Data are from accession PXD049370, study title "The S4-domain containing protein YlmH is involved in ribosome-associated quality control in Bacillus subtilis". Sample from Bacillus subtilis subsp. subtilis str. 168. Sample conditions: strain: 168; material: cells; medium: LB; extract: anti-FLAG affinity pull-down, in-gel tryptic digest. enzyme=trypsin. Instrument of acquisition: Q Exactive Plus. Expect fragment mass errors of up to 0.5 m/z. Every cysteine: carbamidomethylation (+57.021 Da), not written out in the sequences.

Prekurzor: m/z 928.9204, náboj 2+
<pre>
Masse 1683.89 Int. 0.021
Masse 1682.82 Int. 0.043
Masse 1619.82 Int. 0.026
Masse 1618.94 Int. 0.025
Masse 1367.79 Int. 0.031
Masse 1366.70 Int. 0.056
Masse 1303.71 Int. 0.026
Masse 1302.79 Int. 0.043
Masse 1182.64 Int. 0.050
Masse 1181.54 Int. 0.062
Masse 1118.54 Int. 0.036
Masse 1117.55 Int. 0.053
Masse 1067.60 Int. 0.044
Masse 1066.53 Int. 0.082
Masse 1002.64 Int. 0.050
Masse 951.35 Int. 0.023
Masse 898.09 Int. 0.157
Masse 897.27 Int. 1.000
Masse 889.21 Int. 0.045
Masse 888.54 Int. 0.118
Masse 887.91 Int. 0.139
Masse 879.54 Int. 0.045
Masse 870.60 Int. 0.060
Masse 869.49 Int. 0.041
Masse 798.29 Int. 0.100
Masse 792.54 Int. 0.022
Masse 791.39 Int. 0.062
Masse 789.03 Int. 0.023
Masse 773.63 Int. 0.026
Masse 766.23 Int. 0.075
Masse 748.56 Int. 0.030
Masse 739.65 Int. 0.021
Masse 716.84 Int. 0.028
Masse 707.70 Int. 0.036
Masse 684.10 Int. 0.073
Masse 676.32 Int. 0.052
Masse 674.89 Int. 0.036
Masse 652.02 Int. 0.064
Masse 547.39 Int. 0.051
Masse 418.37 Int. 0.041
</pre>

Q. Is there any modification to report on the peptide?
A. Yes, it is modified: oxidation on M10.

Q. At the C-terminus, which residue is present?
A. R, arginine.

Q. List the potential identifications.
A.
1. VYVEGKDDQM(+15.99)EEKDR: high, 99%

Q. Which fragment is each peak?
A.
888.54  b8-18
798.29  y13^2+
1066.53  y8
684.10  y11^2+
791.39  b7
870.60  y14-18^2+
1366.70  y11
547.39  y4
879.54  y14^2+
1067.60  y8 isotope
1682.82  b14
418.37  y3
674.89  y11-18^2+
1367.79  y11 isotope
748.56  y12^2+
951.35  y7
789.03  y13-18^2+
792.54  b7 isotope
1683.89  b14 isotope

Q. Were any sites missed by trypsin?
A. Missed cleavage count: 2; located after K6 and K13.

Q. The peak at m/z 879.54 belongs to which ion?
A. The signal at m/z 879.54 corresponds to y14^2+, namely the last 14 residues (YVEGKDDQMEEKDR), charge 2+.